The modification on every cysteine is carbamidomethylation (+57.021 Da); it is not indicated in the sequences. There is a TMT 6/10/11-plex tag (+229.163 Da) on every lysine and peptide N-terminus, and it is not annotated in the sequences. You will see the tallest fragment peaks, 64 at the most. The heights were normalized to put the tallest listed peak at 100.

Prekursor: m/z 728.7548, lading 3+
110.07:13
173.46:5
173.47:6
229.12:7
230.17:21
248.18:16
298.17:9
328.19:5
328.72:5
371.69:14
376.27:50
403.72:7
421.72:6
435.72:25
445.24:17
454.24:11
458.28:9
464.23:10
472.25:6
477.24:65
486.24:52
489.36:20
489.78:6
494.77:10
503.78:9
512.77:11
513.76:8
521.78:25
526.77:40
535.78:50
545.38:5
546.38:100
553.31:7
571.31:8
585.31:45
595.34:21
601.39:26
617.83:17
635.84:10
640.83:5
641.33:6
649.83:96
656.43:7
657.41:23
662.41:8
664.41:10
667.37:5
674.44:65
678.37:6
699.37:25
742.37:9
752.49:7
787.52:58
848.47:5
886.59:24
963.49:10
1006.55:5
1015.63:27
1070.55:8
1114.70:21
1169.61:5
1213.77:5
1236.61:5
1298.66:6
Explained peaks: 376.27 = y(1), 489.36 = y(2), 546.38 = y(3), 674.44 = y(4), 787.52 = y(5), 886.59 = y(6), 1015.63 = y(7), 1114.70 = y(8), 1213.77 = y(9), 458.28 = b(2), 595.34 = b(3), 298.17 = b(3)^2+, 742.37 = b(4), 371.69 = b(4)^2+, 435.72 = b(5)^2+, 486.24 = b(6)^2+, 1070.55 = b(7), 535.78 = b(7)^2+, 1169.61 = b(8), 585.31 = b(8)^2+, 1298.66 = b(9), 649.83 = b(9)^2+, 699.37 = b(10)^2+, 656.43 = y(4)-18, 657.41 = y(4)-17, 678.37 = b(4)-64, 477.24 = b(6)-18^2+, 1006.55 = b(7)-64, 526.77 = b(7)-18^2+, 640.83 = b(9)-18^2+, 641.33 = b(9)-17^2+, 229.12 = internal VE, 328.19 = internal VVE, 110.07 = immonium H, 230.17 = cleaved tag
Candidates:
1. EVHM(+15.99)QTVVEVLQGIK	confident
Molecular formula: C91[13C]8H168N22[15N]2O28S
Calculated mass: 2183.2390 Da
Error: +1.6 ppm
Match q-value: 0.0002
Protein match: Actin-related protein 2/3 complex subunit 5 (CTHT_0005540, G0RY60)
Species: Chaetomium thermophilum
Observed mass: 2183.243 Da
Order not shown by the fragments: E1-V2

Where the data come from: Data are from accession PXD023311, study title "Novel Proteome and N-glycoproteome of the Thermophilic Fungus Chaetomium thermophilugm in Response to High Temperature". Organism(s): Thermochaetoides thermophila. Sample conditions: strain: CGMCC 3.17990; material: mycelium; medium: CCM medium; time: 3 days growth; temperature: 30, 50 and 55 °C mixed in one TMT set; fraction: 9. enzyme=trypsin. Precursors were fragmented using HCD; instrument: Q Exactive Plus.